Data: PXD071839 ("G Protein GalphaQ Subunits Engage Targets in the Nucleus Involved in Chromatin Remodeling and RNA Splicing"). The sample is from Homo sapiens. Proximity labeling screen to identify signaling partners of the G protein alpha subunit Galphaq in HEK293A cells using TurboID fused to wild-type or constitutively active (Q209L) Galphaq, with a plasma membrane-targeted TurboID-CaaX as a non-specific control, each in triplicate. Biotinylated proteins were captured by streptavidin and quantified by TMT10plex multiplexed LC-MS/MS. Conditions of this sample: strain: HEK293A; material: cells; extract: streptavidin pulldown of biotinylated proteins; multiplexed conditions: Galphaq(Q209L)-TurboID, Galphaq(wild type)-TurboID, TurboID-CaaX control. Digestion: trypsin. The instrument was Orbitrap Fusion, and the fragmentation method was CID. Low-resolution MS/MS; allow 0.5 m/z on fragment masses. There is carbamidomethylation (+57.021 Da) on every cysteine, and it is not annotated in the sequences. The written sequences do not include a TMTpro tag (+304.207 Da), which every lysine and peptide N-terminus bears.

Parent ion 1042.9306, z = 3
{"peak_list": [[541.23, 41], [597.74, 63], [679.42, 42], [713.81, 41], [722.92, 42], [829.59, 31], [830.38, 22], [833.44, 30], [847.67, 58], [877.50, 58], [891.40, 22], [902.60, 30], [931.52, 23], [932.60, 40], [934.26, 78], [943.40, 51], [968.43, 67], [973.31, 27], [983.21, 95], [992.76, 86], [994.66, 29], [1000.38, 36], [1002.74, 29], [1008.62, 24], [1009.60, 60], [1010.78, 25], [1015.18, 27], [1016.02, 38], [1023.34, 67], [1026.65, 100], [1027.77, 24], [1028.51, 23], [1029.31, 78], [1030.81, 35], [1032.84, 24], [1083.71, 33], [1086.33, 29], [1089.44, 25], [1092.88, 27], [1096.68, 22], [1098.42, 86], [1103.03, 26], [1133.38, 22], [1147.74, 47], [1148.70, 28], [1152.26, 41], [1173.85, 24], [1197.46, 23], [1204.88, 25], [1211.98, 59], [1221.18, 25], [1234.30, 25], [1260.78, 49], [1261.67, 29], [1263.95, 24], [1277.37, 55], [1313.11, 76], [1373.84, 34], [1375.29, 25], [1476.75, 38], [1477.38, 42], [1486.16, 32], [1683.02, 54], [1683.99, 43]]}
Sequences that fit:
  SILTQPHLYSPVLISQLVQMASQLR (0.99)
Modified residues: only the fixed ones
Elemental formula: C135[13C]7H237N35[15N]2O39S
Calculated mass: 3125.7596 Da
Matched intensity: 37%
Bond coverage: 12 of 24
From protein: Protein transport protein Sec16A (SEC16A, O15027)
Species: Homo sapiens
Residues the ladder does not order: S1-T4, P6-S10, P11-L13, Q16-L17, S22-L24
Identified fragments:
- 833.44: y7
- 932.60: y8
- 1173.85: y10
- 1260.78: y11
- 1373.84: y12
- 1683.02: y15
- 1204.88: y21++
- 847.67: b5
- 877.50: b13++
- 934.26: b14++
- 1098.42: b17++
- 1147.74: b18++
- 1211.98: b19++
- 1277.37: b20++
- 1313.11: b21++
- 1476.75: b24++
- 1028.51: y9-NH3
- 829.59: b5-H2O
- 1032.84: b16-H2O++
- 1089.44: b17-H2O++
- 1261.67: y11 isotope
- 1683.99: y15 isotope